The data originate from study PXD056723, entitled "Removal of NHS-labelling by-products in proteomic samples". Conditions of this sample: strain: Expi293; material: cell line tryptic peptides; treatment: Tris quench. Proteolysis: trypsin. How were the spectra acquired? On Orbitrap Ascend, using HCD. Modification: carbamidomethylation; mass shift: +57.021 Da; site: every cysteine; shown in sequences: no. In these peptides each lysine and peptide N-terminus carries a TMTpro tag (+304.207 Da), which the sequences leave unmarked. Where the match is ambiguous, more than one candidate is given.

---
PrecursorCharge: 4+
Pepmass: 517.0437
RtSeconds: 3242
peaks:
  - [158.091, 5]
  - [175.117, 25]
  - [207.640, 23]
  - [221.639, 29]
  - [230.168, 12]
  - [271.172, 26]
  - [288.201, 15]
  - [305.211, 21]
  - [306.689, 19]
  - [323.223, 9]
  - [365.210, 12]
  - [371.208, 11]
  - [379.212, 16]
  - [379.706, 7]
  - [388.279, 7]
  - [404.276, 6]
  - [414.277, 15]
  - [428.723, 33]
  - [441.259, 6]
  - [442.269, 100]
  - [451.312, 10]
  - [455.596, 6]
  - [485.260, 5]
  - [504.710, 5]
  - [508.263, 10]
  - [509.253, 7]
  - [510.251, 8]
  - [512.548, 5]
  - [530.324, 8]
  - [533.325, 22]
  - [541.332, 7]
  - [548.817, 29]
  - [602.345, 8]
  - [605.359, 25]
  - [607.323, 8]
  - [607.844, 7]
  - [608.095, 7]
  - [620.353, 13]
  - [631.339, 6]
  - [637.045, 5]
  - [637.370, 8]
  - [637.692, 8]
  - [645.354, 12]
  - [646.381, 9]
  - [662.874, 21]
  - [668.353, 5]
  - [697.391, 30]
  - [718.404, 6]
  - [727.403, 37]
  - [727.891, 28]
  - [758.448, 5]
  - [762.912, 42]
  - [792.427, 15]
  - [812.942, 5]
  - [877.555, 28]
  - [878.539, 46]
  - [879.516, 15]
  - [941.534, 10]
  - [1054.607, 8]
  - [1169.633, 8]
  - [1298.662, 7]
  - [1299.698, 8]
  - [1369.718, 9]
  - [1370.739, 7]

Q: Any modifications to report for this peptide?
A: Negative.

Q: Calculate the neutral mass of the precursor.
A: Neutral mass: 2064.146 Da; formula: (m/z − 1.00728) × 4.

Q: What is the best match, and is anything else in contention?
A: HVAEDLGKVFGER
Probability: 99%

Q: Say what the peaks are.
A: 442.269 [b1], 762.912 [y11++], 727.403 [y10++], 428.723 [b5++], 548.817 [y7++], 221.639 [b1++], 271.172 [b2++], 175.117 [y1], 605.359 [y8++], 662.874 [y9++], 305.211 [intact tag], 306.689 [b3++], 414.277 [a1], 371.208 [b4++], 607.323 [y5], 541.332 [b2], 512.548 [p-H2O++++], 158.091 [y1-NH3], 485.260 [b6++]

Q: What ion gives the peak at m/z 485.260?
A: Peak at m/z 485.260, assigned b6++: the first 6 residues (HVAEDL), charge 2+.

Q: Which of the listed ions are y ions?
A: y1, y5, y7, y8, y9, y10 and y11.

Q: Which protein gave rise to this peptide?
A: Trifunctional enzyme subunit alpha, mitochondrial (HADHA, P40939, Homo sapiens), residues 598 to 610.

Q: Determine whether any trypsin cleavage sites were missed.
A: n = 1; after K8.